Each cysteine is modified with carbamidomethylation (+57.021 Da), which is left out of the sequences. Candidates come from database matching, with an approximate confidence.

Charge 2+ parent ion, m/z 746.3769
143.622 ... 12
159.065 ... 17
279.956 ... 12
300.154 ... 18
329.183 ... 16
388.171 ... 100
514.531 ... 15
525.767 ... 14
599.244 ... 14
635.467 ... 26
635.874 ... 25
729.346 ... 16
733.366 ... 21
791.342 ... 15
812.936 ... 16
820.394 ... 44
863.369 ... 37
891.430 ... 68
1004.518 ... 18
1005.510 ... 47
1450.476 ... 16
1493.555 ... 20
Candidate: VASETIASGVEAAMR
Certainty: 90%
Close rivals: -
Mods: none; Monoisotopic mass: 1490.7399 Da; Error: -0.4 ppm; Share of listed intensity explained: 32%; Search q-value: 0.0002; Protein match: Lipase_3 domain-containing protein (CELE_W06B4.1, Q23196); Species: Caenorhabditis elegans; Observed mass: 1490.739 Da; Residues whose order the peaks leave open: V1-T5, G9-R15
Ions assigned:
- 891.43: y9
- 820.39: y8
- 733.37: y7
- 1004.52: y10
- 300.15: int. VEA
- 329.18: int. IASG

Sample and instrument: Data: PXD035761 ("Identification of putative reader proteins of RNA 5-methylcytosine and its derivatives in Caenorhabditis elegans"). Sample species: Caenorhabditis elegans. RNA pulldown study to find proteins that read 5-methylcytosine (m5C) and its oxidised derivatives (hm5C, hm5Cm, f5C) in C. elegans. Biotinylated RNA baits carrying modified cytosines in single-strand, double-strand and loop contexts were incubated with whole-worm lysates from gravid adults, with beads-only and unmodified-C baits as controls, in biological triplicate. Sample details: material: whole worm lysate, RNA bait pulldown; time: gravid adult; medium: NGM plates with E. coli HB101. The proteins underwent trypsin digestion. Which instrument? Q Exactive. The software merged each recognised isotope cluster into one peak at charge 1.